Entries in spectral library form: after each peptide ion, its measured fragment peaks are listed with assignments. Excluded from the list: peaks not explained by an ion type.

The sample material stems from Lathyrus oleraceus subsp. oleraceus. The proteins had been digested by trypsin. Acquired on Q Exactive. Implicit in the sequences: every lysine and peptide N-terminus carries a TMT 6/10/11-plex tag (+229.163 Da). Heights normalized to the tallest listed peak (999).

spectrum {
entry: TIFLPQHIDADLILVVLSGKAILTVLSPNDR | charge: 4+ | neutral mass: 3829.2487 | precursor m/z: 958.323
mass	intensity	ion
2237.386	91	y19
2011.216	122	y17
1912.148	282	y16
1813.079	252	y15
1706.972	84	b13
1699.992	215	y14
1612.960	133	y13
1593.883	280	b12
1480.800	940	b11
1365.776	102	b10
1294.733	311	b9
1179.707	133	b8
1066.632	450	b7
1038.632	157	a7
1014.561	80	y9
929.566	706	b6
901.570	123	a6
901.474	100	y8
704.454	999	b4
701.356	82	y6
591.370	598	b3
588.274	97	y5
563.374	75	a3
501.242	105	y4
444.302	243	b2
415.182	143	internal IDAD
331.218	125	b1
302.098	101	internal DAD
230.170	225	tag ion
226.119	121	internal PQ
175.119	209	y1
120.081	76	F immonium
110.072	668	H immonium
}
Conf.: almost certain, 99%

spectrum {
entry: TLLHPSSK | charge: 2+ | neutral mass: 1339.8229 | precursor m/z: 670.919
mass	intensity	ion
1340.828	206	precursor
897.528	30	y6
784.451	63	y5
766.444	29	y5-18
694.444	147	b4
666.449	156	a4
647.392	999	y4
629.379	35	y4-18
557.386	507	b3
550.339	166	y3
532.328	43	y3-18
529.391	112	a3
463.307	91	y2
444.302	542	b2
426.290	48	b2-18
416.307	92	a2
376.276	94	y1
331.217	325	b1
303.223	72	a1
235.119	56	internal HP
230.170	340	tag ion
110.071	126	H immonium
}
Conf.: almost certain, 99%